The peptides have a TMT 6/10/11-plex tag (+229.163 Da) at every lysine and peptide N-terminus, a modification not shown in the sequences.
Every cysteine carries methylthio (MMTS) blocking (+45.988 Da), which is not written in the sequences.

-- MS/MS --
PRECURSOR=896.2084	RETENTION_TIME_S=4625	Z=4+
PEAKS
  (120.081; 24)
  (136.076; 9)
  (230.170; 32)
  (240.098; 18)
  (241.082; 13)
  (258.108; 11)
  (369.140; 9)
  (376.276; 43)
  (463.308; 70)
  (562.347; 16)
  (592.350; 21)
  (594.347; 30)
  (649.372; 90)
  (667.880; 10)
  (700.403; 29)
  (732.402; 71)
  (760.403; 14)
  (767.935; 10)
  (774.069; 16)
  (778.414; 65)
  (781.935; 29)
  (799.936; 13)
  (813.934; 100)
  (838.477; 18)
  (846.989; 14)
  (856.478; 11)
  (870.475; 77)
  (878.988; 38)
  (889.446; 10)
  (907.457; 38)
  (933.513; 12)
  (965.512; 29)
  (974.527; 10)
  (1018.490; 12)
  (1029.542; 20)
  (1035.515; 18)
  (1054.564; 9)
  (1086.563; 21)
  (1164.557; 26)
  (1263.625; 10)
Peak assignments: 120.081 = imm F; 136.076 = imm Y; 230.170 = cleaved tag; 240.098 = internal EQ-H2O; 258.108 = internal EQ; 376.276 = y1; 463.308 = y2; 592.350 = y3; 594.347 = b6^2; 649.372 = y4; 667.880 = b7^2; 732.402 = b8^2; 760.403 = y5-H2O; 778.414 = y5; 813.934 = b9^2; 870.475 = b10^2; 889.446 = y6-H2O; 907.457 = y6; 965.512 = b11^2; 1018.490 = y7-NH3; 1029.542 = b12^2; 1035.515 = y7; 1086.563 = b13^2; 1164.557 = y8; 1263.625 = y9
Hits:
1) IM[+15.9949]KPQDFEYIW[+3.9949]QNFVEQEEGESK (0.90)
Modifications: oxidation on M2 and oxidation to kynurenine on W11
Calculated monoisotopic mass: 3580.8004 Da
Mass error: +1.1 ppm
Backbone bonds with an ion: 17 of 22
Measured neutral mass: 3580.804 Da
Residues the ladder does not order: I1-D6

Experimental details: Sample origin: Mus musculus. Conditions of this sample: strain: C57BL/6J; material: quadriceps muscle; extract: TiO2 phosphopeptide enrichment (acetyl-lysine flow-through); sex: male; mixed groups: young, aged, aged + Corylin, pooled reference. Proteins were digested with trypsin. Data acquired on Orbitrap Fusion Lumos.